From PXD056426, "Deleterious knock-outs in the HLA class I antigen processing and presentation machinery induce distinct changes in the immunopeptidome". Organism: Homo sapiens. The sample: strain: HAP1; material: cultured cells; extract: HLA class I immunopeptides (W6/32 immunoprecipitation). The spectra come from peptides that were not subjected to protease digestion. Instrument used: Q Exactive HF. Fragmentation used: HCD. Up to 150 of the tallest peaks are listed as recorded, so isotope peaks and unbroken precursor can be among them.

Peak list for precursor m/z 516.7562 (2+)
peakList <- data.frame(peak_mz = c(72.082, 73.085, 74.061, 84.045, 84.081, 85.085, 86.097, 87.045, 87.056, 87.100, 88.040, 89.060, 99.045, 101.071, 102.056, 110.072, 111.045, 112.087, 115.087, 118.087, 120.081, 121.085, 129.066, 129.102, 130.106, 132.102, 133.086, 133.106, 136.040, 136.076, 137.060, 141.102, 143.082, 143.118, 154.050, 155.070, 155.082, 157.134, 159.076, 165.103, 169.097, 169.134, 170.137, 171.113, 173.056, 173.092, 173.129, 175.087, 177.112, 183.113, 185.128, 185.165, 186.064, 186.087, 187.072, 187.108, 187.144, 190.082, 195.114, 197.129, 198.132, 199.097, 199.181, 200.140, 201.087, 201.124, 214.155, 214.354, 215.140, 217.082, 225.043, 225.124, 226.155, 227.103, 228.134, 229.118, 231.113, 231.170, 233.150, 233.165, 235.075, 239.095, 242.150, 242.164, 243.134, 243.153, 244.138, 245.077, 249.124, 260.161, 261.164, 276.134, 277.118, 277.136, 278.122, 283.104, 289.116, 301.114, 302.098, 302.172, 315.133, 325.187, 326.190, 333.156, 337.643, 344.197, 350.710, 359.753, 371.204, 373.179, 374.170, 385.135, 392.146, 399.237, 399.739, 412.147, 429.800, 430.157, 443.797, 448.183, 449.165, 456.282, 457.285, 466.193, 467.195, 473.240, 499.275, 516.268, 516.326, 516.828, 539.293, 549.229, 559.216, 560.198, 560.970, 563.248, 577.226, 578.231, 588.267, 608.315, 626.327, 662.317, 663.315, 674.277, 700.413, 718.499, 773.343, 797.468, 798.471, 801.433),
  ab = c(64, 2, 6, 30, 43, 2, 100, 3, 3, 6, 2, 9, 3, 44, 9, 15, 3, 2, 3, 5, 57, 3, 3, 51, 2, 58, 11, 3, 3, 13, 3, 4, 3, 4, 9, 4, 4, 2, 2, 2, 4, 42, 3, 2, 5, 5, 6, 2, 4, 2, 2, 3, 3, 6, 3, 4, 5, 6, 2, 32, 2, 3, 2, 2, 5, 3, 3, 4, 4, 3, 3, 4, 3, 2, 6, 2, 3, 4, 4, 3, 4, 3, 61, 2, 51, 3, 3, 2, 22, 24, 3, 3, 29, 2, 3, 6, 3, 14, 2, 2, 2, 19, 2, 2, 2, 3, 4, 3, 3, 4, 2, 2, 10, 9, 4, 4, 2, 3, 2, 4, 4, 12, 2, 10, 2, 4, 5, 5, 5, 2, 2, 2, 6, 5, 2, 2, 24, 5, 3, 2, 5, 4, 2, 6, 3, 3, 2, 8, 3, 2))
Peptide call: FEDGQPVQL (0.99)
Modified residues: none
Bonds covered: 7 of 8
Source protein: Zinc finger protein 76 (ZNF76, P36508)
Protein positions: 56-64
Organism: Homo sapiens
Order not shown by the fragments: F1-E2
Peak assignments:
| m/z | ion |
|---|---|
| 72.082 | V immonium |
| 73.085 | V immonium+i |
| 84.045 | E-H2O immonium |
| 86.097 | L/I immonium |
| 87.100 | L/I immonium+i |
| 88.040 | D immonium |
| 101.071 | Q immonium |
| 102.056 | E immonium |
| 120.081 | F immonium |
| 121.085 | F immonium+i |
| 132.102 | y1 |
| 133.106 | y1+i |
| 169.134 | int(PV-CO) |
| 170.137 | int(PV-CO)+i |
| 173.056 | int(DG) |
| 186.087 | int(GQ) |
| 197.129 | int(PV) |
| 198.132 | int(PV)+i |
| 200.140 | int(VQ-CO) |
| 217.082 | int(ED-CO) |
| 228.134 | int(VQ) |
| 242.150 | y2-H2O |
| 243.134 | y2-NH3 |
| 243.153 | y2-H2O+i |
| 244.138 | y2-NH3+i |
| 245.077 | int(ED) |
| 249.124 | a2 |
| 260.161 | y2 |
| 261.164 | y2+i |
| 277.118 | b2 |
| 278.122 | b2+i |
| 301.114 | int(DGQ) |
| 302.098 | int(EDG) |
| 325.187 | int(QPV) |
| 326.190 | int(QPV)+i |
| 392.146 | b3 |
| 430.157 | int(EDGQ) |
| 449.165 | b4 |
| 456.282 | y4 |
| 457.285 | y4+i |
| 549.229 | a5 |
| 559.216 | b5-H2O |
| 560.198 | b5-NH3 |
| 577.226 | b5 |
| 578.231 | b5+i |
| 674.277 | b6 |
| 773.343 | b7 |